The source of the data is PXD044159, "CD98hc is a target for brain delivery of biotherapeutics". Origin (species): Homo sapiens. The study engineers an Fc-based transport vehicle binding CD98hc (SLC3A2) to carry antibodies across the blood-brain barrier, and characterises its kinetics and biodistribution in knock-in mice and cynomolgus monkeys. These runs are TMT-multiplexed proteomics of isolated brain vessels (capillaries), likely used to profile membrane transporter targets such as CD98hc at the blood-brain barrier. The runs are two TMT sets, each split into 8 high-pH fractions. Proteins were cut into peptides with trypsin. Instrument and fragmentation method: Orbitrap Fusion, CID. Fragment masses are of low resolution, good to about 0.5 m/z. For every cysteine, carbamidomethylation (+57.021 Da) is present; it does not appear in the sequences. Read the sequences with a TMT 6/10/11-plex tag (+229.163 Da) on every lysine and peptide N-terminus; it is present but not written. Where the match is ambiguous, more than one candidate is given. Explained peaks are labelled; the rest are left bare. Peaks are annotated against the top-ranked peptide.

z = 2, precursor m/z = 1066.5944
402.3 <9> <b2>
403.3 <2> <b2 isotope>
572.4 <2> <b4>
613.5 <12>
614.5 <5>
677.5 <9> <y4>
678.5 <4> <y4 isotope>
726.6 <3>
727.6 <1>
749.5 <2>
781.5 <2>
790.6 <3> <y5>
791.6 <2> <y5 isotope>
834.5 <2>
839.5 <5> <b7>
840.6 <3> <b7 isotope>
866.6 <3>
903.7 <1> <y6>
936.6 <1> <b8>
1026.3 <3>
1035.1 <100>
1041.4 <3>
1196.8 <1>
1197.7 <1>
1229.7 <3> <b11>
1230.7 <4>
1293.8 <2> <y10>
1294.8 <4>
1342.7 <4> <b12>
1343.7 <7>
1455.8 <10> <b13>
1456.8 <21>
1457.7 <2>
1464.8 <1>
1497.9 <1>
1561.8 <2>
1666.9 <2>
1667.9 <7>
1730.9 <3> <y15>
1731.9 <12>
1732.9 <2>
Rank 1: GDP[+15.9949]GPP[+15.9949]GPPPVILP[+15.9949]GMK
Reliability: 30%
Runners-up: something else 70%
Measured neutral mass: 2131.174 Da